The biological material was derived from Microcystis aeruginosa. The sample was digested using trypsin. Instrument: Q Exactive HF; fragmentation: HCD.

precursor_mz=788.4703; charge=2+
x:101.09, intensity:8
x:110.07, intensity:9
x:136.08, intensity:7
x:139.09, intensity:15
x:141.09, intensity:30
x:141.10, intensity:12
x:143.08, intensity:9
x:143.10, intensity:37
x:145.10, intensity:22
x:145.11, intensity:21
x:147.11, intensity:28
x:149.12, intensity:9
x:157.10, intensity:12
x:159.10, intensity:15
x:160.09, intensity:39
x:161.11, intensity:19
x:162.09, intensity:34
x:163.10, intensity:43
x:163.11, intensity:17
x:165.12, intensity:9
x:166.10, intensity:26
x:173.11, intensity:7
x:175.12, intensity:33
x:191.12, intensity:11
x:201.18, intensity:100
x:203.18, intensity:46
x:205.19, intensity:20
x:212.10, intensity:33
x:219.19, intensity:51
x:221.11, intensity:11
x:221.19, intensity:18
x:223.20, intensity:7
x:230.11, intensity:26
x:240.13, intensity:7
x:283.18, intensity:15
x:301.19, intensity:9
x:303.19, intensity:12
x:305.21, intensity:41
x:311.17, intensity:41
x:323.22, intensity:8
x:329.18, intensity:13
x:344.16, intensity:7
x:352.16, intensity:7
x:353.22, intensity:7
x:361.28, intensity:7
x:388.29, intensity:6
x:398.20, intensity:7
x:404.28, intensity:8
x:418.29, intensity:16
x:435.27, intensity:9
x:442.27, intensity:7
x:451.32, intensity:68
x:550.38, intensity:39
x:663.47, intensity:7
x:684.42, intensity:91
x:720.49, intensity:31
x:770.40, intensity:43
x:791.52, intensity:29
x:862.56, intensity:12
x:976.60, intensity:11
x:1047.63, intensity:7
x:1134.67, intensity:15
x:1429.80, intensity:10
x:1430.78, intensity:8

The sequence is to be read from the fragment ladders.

Neutral precursor mass: 1574.926 Da, from m/z 788.4703 at charge 2+.

y series, C-terminal residue first, counted from water plus a proton (19.018):
y1 451.32: +432.30 = K(+304.21)
y2 550.38: +99.06 = V
y3 663.47: +113.09 = L/I
y4 720.49: +57.02 = G
y5 791.52: +71.03 = A
y6 862.56: +71.04 = A
y7 976.60: +114.04 = N
y8 1047.63: +71.03 = A
y9 1134.67: +87.04 = S
Step from the final y ion to the whole peptide (MH+): 441.26 = residues left unassigned

b series, reading in from the N-terminus, initial value a proton (1.007):
b2 143.08: +142.07 = maybe A + A
b3 230.11: +87.03 = S
b4 329.18: +99.07 = V
b5 442.27: +113.09 = L/I

Combined: <gap 142.07>SVLSANAAGLVK(itraq8). These steps give only the mass of each gap. Leu and Ile weigh the same, so both are written L.

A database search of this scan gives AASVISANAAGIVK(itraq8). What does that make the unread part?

142.07 Da is AA, whose residues add up to 142.074.
Total: 1574.930 Da calculated, 1574.926 Da from the precursor.

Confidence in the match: 99%
Annotation:
143.08: b(2)
212.10: b(3)-H2O
230.11: b(3)
301.19: a(4)
305.21: whole tag
311.17: b(4)-H2O
329.18: b(4)
344.16: internal SANA
442.27: b(5)
451.32: y(1)
550.38: y(2)
663.47: y(3)
720.49: y(4)
791.52: y(5)
862.56: y(6)
976.60: y(7)
1047.63: y(8)
1134.67: y(9)